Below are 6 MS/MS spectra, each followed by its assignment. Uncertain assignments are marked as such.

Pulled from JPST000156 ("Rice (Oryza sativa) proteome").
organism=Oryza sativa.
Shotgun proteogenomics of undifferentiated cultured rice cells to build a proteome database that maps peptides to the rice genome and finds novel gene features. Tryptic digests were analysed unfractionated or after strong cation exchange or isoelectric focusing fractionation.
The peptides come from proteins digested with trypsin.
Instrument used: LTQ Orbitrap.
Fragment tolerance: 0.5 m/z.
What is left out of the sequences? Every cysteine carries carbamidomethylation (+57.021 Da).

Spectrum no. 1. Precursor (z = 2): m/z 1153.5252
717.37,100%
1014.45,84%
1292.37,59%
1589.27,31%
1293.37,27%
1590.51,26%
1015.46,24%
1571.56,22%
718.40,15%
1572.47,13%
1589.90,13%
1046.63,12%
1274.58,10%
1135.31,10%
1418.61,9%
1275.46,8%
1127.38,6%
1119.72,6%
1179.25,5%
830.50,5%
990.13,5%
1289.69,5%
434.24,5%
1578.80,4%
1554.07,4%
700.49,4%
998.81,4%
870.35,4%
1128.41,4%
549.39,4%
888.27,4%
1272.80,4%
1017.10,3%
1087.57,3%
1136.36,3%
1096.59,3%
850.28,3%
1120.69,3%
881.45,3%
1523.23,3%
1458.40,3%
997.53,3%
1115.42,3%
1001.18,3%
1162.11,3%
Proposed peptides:
1. DVIDGDLCEQFPSLPADMQR - 99%
Calculated monoisotopic mass: 2305.0355 Da | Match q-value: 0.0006
Fragment matches: y(3) 434.24; y(4) 549.39; y(6) 717.37; y(6) isotope 718.40; y(7) 830.50; b(8)-H2O 870.35; b(8) 888.27; y(17) 2+ 990.13; y(9)-NH3 997.53; y(9) 1014.45; y(9) isotope 1015.46; y(18) 2+ 1046.63; b(10)-H2O 1127.38; b(11)-H2O 1274.58; y(11) 1289.69; b(11) 1292.37; b(11) isotope 1293.37; y(12) 1418.61; b(14)-H2O 1571.56; b(14)-H2O isotope 1572.47; y(13) 1578.80; b(14) 1589.90

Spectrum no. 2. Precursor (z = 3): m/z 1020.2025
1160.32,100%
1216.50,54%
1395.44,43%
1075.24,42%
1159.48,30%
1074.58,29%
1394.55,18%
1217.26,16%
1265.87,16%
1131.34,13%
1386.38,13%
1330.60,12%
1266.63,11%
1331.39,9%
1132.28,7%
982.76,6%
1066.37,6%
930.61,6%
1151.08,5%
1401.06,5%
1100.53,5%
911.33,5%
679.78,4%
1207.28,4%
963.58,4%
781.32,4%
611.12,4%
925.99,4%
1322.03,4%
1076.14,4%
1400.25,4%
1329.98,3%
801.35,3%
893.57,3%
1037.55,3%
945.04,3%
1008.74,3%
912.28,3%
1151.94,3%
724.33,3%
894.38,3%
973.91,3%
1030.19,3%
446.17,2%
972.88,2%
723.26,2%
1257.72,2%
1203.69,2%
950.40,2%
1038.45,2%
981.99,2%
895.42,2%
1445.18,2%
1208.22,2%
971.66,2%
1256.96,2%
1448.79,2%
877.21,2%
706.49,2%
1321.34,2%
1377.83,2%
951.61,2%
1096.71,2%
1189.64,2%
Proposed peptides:
1. NGVEEVLGLGQLSEFEKEGLENLKGELK - 99%
Calculated monoisotopic mass: 3057.5870 Da | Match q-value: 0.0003
Fragment matches: y(4) 446.17; b(6)-NH3 611.12; b(7)-H2O 723.26; b(7)-NH3 724.33; b(8)-NH3 781.32; y(7) 801.35; b(9) 911.33; b(9) isotope 912.28; y(8) 930.61; b(19) 2+ 1008.74; y(19) 2+ 1074.58; y(10) 1100.53; y(20) 2+ 1131.34; y(21) 2+ 1159.48; y(22) 2+ 1216.50; y(23) 2+ 1265.87; y(24) 2+ 1330.60; y(25) 2+ 1394.55; b(26) 2+ 1400.25

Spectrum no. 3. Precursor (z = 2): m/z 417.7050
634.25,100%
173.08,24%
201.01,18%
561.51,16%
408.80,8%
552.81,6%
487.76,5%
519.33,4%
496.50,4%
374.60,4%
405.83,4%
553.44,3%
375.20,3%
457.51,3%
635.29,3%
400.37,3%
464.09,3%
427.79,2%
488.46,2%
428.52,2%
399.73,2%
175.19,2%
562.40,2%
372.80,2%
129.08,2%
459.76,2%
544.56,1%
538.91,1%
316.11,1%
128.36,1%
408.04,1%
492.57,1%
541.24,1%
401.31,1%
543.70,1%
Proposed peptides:
1. TVDGPSMK - 45%
Fragment matches: a(2) 173.08; b(2) 201.01; parent-H2O 2+ 408.80; y(5) 519.33; y(6) 634.25; y(6) isotope 635.29

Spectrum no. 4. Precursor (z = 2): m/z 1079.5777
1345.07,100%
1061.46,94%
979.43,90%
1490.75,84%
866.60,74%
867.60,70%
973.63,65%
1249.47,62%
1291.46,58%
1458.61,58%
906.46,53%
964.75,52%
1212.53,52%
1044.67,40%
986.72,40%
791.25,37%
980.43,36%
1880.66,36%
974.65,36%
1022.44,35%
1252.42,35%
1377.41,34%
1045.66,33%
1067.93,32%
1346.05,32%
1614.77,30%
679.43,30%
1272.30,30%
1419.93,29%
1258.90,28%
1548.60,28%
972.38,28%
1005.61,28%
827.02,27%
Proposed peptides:
1. VLSVVGILQDEVDPMVSVMK - 90%
Calculated monoisotopic mass: 2157.1425 Da | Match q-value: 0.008
Fragment matches: y(7) 791.25; y(8) 906.46; y(18) 2+ 973.63; y(9) 1005.61; y(11) 1249.47; b(12) 1252.42; y(12) 1377.41; y(13) 1490.75

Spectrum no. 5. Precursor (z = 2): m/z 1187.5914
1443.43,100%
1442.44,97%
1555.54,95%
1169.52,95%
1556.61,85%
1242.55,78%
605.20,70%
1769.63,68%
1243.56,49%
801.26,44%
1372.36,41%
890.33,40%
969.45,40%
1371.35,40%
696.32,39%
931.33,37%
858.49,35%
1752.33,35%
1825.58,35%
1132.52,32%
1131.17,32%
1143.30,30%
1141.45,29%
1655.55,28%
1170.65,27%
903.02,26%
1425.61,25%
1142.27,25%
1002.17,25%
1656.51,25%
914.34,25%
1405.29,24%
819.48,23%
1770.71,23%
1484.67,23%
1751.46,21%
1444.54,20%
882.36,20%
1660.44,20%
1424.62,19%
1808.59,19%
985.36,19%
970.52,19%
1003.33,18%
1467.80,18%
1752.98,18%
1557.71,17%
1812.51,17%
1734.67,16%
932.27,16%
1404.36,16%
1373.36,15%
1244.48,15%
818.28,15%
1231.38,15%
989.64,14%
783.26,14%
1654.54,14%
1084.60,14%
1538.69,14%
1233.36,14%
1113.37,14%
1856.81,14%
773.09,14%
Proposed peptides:
1. AWIINSSEEINQVATISANGEK - 90%
Calculated monoisotopic mass: 2373.1812 Da | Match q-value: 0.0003
Fragment matches: y(6) 605.20; y(9) 890.33; a(9) or y(19) 2+ 1002.17; b(10) 1143.30; y(12) 1231.38; b(13) 1484.67; b(14)-NH3 1538.69; b(14) 1555.54; b(14) isotope 1556.61; b(16) 1769.63; b(16) isotope 1770.71; b(17) 1856.81

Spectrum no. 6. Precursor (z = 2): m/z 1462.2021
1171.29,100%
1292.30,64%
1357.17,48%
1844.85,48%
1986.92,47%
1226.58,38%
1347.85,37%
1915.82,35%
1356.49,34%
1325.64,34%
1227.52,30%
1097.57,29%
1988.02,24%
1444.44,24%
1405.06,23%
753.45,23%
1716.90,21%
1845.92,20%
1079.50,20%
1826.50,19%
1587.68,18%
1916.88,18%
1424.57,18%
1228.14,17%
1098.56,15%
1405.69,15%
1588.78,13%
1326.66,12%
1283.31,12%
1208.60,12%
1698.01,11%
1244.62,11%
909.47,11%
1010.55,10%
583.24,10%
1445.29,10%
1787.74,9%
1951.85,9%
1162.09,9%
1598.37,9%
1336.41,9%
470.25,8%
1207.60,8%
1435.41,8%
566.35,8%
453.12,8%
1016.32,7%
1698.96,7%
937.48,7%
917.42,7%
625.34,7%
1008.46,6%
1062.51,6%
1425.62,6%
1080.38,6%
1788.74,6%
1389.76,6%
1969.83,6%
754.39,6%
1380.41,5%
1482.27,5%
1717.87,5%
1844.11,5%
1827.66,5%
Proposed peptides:
1. NPEEIPWAAAGAEYVVESTGVFTDKDK - 99%
Calculated monoisotopic mass: 2922.3923 Da | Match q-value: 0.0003
Fragment matches: b(4)-NH3 453.12; b(4) 470.25; b(5)-NH3 566.35; b(5) 583.24; y(6) 753.45; y(6) isotope 754.39; y(8) 909.47; b(8) 937.48; b(9) 1008.46; y(9) 1010.55; b(10)-NH3 1062.51; b(10) 1079.50; b(10) isotope 1080.38; y(10) 1097.57; y(10) isotope 1098.56; y(22)-H2O 2+ 1162.09; y(22) 2+ 1171.29; b(12) 1207.60; y(11)-H2O 1208.60; y(11) 1226.58; y(11) isotope 1227.52; y(24)-H2O 2+ 1283.31; y(24) 2+ 1292.30; y(12) 1325.64; y(12) isotope 1326.66; b(13) 1336.41; y(25)-H2O 2+ 1347.85; y(25) 2+ 1356.49; y(26) 2+ 1405.06; y(13) 1424.57; y(13) isotope 1425.62; y(14) 1587.68; y(14) isotope 1588.78; b(16) 1698.01; b(16) isotope 1698.96; y(15) 1716.90; y(15) isotope 1717.87; y(16) 1787.74; y(16) isotope 1788.74; y(17) 1844.85; y(17) isotope 1845.92; y(18) 1915.82; y(18) isotope 1916.88; y(19)-NH3 1969.83; y(19) 1986.92; y(19) isotope 1988.02